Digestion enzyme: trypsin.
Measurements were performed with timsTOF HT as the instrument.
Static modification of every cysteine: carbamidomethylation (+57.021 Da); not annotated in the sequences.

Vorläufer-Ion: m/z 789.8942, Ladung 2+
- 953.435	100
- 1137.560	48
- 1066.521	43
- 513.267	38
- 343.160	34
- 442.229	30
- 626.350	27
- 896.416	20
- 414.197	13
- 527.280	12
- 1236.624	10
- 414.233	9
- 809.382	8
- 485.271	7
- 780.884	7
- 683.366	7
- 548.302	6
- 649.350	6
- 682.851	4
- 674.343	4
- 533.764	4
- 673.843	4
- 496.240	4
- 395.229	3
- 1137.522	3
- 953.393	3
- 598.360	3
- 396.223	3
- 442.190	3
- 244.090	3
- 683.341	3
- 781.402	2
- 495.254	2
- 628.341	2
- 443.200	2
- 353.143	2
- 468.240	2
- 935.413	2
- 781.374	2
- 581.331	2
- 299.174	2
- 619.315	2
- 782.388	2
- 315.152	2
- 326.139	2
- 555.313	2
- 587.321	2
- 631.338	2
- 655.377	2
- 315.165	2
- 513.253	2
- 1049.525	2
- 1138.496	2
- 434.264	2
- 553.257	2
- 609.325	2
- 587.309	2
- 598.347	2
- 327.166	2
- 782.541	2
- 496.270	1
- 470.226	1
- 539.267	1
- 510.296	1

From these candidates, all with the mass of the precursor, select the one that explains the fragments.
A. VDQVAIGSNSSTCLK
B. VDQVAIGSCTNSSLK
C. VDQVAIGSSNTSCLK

B fits best.

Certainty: almost certain, 99%
Explained peaks: 953.435 y9; 1137.560 y11; 1066.521 y10; 513.267 b5; 343.160 b3; 442.229 b4; 626.350 b6; 896.416 y8; 414.197 DQVA internal; 1236.624 y12; 414.233 a4; 809.382 y7; 485.271 a5; 780.884 parent-H2O++; 683.366 b7; 548.302 y5; 649.350 y6; 682.851 y13++; 674.343 y13-H2O++ M+1; 533.764 y10++; 673.843 y13-H2O++; 496.240 b5-NH3; 598.360 a6; 244.090 DQ internal; 495.254 b5-H2O; 935.413 y9-H2O; 781.374 parent-NH3++; 299.174 QVA internal; 326.139 b3-NH3; 631.338 y6-H2O; 655.377 a7; 315.165 a3; 434.264 y4; 609.325 b6-NH3